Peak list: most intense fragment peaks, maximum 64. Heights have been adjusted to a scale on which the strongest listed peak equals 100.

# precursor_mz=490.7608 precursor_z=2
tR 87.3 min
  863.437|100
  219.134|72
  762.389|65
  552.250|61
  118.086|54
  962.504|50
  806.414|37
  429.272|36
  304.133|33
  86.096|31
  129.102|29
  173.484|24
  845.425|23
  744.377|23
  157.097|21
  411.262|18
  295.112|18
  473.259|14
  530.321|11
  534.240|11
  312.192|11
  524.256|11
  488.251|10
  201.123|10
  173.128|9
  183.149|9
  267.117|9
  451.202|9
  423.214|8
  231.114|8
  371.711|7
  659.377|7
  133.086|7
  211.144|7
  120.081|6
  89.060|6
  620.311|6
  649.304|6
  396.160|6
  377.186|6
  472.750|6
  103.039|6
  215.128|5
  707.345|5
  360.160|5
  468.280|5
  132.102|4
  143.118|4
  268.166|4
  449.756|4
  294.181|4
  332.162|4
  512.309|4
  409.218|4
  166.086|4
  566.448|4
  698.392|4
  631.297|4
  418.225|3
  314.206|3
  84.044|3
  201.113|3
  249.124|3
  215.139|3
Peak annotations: y1 +V at 118.086; y2 +T at 219.134; y4 +PL at 429.272; y5 +T at 530.321; b2 +GV at 157.097; b3 +M[Oxidation] at 304.133; b4 +F at 451.202; b5 +T at 552.250; b6 +P at 649.304; b7 +L at 762.389; b8 +T at 863.437; y2-H2O at 201.123; y3-H2O at 314.206; y4-H2O at 411.262; y5-H2O at 512.309; y6-H2O at 659.377; y7-H2O at 806.414; b5-CH4SO at 488.251; b5-H2O at 534.240; b6-H2O at 631.297; b7-CH4SO at 698.392; b7-H2O at 744.377; b8-H2O at 845.425; a2 at 129.102; a5 at 524.256; internal-PL-CO at 183.149; internal-PL at 211.144; internal-LT at 215.139; internal-FT-H2O at 231.114; internal-FT at 249.124; internal-M[Oxidation]F-CO at 267.117; internal-TPL-H2O at 294.181; internal-M[Oxidation]F at 295.112; internal-TPL at 312.192; internal-M[Oxidation]FT at 396.160; immonium L/I at 86.096; immonium F at 120.081
Peptide call: GVM[Oxidation]FTPLTV
Reliability: very strong, 99%
PTMs: oxidation on M3
Calculated monoisotopic mass: 979.5049 Da
Mass error: +2.2 ppm
Share of listed intensity explained: 79%
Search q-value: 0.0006
Source protein: Eukaryotic translation initiation factor 3 subunit F (EIF3F, O00303)
Residues: 229-237
Protein's organism: Homo sapiens
Order taken from the database: G1-V2

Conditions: In terms of species, the sample is from Homo sapiens. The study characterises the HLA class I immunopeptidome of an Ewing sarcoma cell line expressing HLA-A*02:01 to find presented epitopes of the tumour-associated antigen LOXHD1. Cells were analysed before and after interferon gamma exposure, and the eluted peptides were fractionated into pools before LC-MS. The sample: run type: fraction series; strain: SK-N-MC expressing HLA-A*02:01; material: cells; health: Ewing sarcoma; treatment: untreated; extract: HLA class I peptides (bb7.2 immunoprecipitation); fraction: 2. No protease was added before measurement. Instrument = Orbitrap Fusion.